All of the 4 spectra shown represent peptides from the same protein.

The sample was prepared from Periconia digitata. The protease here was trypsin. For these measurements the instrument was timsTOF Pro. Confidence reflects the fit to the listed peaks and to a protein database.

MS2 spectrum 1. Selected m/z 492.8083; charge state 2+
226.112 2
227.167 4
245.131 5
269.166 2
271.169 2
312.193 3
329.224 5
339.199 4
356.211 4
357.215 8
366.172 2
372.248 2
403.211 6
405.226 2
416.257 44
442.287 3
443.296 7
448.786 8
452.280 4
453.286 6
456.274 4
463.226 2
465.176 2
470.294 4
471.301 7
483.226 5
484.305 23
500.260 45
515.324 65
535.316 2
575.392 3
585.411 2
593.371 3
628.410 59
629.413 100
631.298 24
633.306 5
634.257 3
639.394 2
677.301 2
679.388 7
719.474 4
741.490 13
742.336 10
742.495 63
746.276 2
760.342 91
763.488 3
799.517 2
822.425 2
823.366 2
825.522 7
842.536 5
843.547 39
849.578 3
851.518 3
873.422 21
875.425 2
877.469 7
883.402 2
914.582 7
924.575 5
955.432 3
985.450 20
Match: AATLLVGAIR - very high
Marked peaks: b4-H2O at 339.199; y4 at 416.257; b5-H2O at 452.280; b5 at 470.294; y5 at 515.324; y6 at 628.410; y7 at 741.490; y8 at 842.536
Probable co-eluting peptide: LLEMPPMR/2 at m/z 493.76, with b3 at 356.211; y3 at 403.211; y4 at 500.260; y5 at 631.298; y6 at 760.342; y7 at 873.422

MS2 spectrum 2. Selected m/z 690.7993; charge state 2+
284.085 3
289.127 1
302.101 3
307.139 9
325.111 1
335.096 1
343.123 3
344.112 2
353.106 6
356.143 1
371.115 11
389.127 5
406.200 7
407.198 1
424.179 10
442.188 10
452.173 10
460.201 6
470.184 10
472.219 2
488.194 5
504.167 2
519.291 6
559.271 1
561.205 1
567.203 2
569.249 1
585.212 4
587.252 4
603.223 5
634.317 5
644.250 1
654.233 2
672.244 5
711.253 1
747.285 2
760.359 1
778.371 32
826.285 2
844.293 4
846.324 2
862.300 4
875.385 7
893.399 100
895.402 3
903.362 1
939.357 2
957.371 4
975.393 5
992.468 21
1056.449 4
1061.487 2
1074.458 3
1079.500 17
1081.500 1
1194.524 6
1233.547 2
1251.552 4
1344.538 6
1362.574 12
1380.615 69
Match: EGDSVDSGDLVC(cam)K - very high
Marked peaks: b3-H2O at 284.085; b3 at 302.101; y2 at 307.139; b4-H2O at 371.115; b4 at 389.127; a5 at 460.201; b5-H2O at 470.184; b5 at 488.194; y4 at 519.291; b6-H2O at 585.212; b6 at 603.223; y5 at 634.317; b7-H2O at 672.244; b8 at 747.285; y7-H2O at 760.359; y7 at 778.371; b9-H2O at 844.293; b9 at 862.300; y8-H2O at 875.385; y8 at 893.399; b10-H2O at 957.371; b10 at 975.393; y9 at 992.468; b11-H2O at 1056.449; y10-H2O at 1061.487; b11 at 1074.458; y10 at 1079.500; y11 at 1194.524; y12-H2O at 1233.547; y12 at 1251.552

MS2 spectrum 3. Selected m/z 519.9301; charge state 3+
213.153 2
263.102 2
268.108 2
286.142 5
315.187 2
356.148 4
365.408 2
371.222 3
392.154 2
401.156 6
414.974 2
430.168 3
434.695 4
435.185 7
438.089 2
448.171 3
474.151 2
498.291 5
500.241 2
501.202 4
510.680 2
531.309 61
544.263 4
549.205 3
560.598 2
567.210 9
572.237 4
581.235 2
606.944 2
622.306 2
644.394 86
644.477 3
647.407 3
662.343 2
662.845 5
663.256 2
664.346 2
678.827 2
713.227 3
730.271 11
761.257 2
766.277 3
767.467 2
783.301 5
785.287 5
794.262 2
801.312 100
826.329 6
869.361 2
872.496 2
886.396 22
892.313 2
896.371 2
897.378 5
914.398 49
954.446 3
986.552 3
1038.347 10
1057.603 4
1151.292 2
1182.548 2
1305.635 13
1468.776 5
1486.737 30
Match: AYEHANDLLGDIVK - very high
Marked peaks: b7-H2O++ at 392.154; b7++ at 401.156; internal YEH at 430.168; b4 at 501.202; y5 at 531.309; b5 at 572.237; y6 at 644.394; y12++ at 662.343; b7-H2O at 783.301; b7 at 801.312; y8 at 872.496; a8 at 886.396; b8-H2O at 896.371; b8-NH3 at 897.378; b8 at 914.398; y9 at 986.552; y10 at 1057.603; y13 at 1486.737

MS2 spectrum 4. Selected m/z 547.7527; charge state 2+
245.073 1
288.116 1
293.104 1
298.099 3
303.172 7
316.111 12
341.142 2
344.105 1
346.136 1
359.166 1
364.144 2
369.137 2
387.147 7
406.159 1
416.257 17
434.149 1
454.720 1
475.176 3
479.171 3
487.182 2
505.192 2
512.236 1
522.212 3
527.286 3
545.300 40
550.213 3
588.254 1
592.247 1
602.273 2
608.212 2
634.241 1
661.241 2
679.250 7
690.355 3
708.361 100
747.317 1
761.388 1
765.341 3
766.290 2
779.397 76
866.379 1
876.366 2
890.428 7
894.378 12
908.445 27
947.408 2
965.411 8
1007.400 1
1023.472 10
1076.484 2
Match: ADEAYEIGAR - very high
Marked peaks: internal DE at 245.073; a3 at 288.116; b3-H2O at 298.099; y3 at 303.172; b3 at 316.111; internal EAY-H2O at 346.136; internal EAY at 364.144; b4-H2O at 369.137; b4 at 387.147; y4 at 416.257; y8++ at 454.720; internal DEAY at 479.171; y9++ at 512.236; a5 at 522.212; y5-H2O at 527.286; y5 at 545.300; b5 at 550.213; b6-H2O at 661.241; b6 at 679.250; y6-H2O at 690.355; y6 at 708.361; y7-H2O at 761.388; y7 at 779.397; y8-H2O at 890.428; y8 at 908.445; y9 at 1023.472

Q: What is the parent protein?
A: Pyruvate carboxylase (PDIGIT_LOCUS14674, A0A9W4UVI6).

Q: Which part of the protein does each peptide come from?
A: ADEAYEIGAR (92-101), AATLLVGAIR (772-781), AYEHANDLLGDIVK (912-925), EGDSVDSGDLVCK (1183-1195).

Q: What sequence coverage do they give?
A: That is 47 of 1198 residues, so 4%.